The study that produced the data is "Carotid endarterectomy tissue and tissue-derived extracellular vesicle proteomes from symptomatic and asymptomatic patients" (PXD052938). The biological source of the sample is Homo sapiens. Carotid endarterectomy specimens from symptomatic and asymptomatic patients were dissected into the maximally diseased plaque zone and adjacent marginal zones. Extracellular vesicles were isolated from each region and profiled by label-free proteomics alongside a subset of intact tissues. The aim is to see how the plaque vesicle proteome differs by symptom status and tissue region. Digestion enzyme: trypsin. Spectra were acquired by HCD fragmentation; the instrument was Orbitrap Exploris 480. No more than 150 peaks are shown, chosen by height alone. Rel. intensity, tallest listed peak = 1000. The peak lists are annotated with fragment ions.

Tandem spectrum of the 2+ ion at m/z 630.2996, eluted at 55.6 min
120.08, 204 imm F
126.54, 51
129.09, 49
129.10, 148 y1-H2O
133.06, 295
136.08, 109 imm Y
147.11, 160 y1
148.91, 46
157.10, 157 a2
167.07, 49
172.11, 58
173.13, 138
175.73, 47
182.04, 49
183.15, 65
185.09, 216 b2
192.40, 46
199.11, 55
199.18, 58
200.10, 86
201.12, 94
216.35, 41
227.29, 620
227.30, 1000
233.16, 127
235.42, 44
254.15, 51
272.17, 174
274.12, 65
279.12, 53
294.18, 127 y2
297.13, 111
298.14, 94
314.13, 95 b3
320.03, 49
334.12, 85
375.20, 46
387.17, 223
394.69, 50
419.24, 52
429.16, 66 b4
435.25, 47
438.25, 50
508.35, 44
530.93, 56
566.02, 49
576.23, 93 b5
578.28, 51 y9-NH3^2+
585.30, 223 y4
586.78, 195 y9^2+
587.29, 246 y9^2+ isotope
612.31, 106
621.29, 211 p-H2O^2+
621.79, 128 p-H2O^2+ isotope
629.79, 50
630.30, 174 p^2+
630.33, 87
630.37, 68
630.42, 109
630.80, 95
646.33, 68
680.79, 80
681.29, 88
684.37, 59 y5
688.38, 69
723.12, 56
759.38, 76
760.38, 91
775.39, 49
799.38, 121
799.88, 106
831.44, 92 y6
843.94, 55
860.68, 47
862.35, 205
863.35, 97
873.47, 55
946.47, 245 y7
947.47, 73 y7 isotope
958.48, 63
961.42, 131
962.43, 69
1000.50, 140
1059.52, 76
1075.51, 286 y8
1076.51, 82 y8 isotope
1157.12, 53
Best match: SPEDFVYQFK - 0.99
Mods: none | Elemental formula: C60H82N12O18 | Error: -1.9 ppm | Bonds covered: 8 of 9 | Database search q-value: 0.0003 | Protein: HLA class II histocompatibility antigen, DQ beta 1 chain (HLA-DQB1, P01920) | Location: 35-44